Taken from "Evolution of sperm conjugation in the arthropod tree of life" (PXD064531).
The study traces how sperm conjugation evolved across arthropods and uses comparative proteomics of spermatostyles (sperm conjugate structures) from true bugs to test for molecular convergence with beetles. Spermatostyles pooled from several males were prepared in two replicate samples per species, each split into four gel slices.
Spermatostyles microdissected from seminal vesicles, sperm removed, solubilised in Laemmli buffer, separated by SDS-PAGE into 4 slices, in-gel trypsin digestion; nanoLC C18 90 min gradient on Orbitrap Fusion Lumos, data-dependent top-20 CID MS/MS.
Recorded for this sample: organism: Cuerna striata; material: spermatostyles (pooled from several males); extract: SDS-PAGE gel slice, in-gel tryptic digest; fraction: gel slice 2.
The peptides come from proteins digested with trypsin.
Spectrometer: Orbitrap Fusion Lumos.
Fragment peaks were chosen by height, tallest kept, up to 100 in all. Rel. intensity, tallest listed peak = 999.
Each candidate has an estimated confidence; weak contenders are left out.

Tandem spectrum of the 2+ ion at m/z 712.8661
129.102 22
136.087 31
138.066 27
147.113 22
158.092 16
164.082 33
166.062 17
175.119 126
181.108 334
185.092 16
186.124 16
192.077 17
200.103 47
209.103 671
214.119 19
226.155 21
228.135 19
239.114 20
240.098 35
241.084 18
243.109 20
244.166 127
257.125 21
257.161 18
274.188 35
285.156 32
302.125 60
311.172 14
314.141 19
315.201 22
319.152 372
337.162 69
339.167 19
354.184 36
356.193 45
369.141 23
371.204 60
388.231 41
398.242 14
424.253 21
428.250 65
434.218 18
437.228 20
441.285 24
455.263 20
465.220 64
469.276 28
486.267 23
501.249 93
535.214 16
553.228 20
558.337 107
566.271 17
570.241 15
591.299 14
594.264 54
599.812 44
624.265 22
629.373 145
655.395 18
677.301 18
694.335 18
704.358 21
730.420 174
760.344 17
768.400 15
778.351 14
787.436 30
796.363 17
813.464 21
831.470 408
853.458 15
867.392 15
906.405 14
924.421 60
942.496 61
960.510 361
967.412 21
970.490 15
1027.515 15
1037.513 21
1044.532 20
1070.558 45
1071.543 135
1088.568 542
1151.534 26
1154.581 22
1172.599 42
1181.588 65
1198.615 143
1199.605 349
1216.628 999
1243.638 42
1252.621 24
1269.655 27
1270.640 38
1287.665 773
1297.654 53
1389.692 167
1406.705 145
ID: HAQQETTAGINVR (prob. 99%)
Theoretical neutral mass: 1423.7168 Da; Mass error: +0.6 ppm; Cleavages seen: 12 of 12; Source protein: T-complex protein 1 subunit delta (g.27266, A0A1B6EX07); Observed mass: 1423.718 Da; Residues the ladder does not order: none
Fragment assignments: 1216.628 is y11; 1287.665 is y12; 209.103 is b2; 1088.568 is y10; 831.470 is y8; 319.152 is b3-H2O; 960.510 is y9; 1199.605 is y11-NH3; 181.108 is a2; 730.420 is y7; 629.373 is y6; 1198.615 is y11-H2O; 1071.543 is y10-NH3; 175.119 is y1; 558.337 is y5; 337.162 is b3; 465.220 is b4; 942.496 is y9-H2O; 371.204 is y3-NH3; 924.421 is b9; 594.264 is b5; 200.103 is internal-AQ; 1070.558 is y10-H2O; 356.193 is internal-AGIN; 599.812 is y11-H2O^2; 388.231 is y3; 1270.640 is y12-NH3; 274.188 is y2; 285.156 is internal-GIN; 1269.655 is y12-H2O; 257.125 is internal-QQ; 704.358 is p-NH3^2; 813.464 is y8-H2O; 437.228 is a4; 228.135 is internal-IN; 214.119 is internal-NV; 677.301 is b6-H2O; 257.161 is y2-NH3; 566.271 is a5; 796.363 is b7; 186.124 is internal-NV-CO; 158.092 is y1-NH3; 867.392 is b8; 778.351 is b7-H2O; 906.405 is b9-H2O